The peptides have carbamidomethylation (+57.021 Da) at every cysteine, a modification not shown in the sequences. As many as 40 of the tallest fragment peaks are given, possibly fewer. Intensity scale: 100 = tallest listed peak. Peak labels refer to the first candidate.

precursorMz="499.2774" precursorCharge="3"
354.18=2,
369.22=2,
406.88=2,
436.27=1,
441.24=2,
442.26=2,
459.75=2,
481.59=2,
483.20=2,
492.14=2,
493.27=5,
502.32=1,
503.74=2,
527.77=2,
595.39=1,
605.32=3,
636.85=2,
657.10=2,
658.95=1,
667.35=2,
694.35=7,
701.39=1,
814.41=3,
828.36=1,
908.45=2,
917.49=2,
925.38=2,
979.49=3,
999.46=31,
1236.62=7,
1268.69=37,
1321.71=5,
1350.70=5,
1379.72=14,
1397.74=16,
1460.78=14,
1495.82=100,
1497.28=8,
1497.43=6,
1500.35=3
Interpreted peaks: y4 at 502.32, y8 at 917.49, y9 2+ +H at 527.77, y10 +K[+86.0368] at 1268.69, b3 +VQK[+86.0368] at 442.26, b5 +HD at 694.35, b10 at 1236.62, y11-NH3 at 1379.72, p-H2O 3+ at 493.27
Sequence: VQK[+86.0368]HDGKDEIIK (more likely than not)
Measured neutral mass: 1494.810 Da

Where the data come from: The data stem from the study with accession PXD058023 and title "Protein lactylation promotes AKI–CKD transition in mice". The sample derives from Mus musculus. Recorded for this sample: material: kidney. The sample was digested using trypsin. What were the spectra measured on? timsTOF Pro. Multiply charged fragments may be listed at their singly charged m/z, since the data were charge-deconvoluted.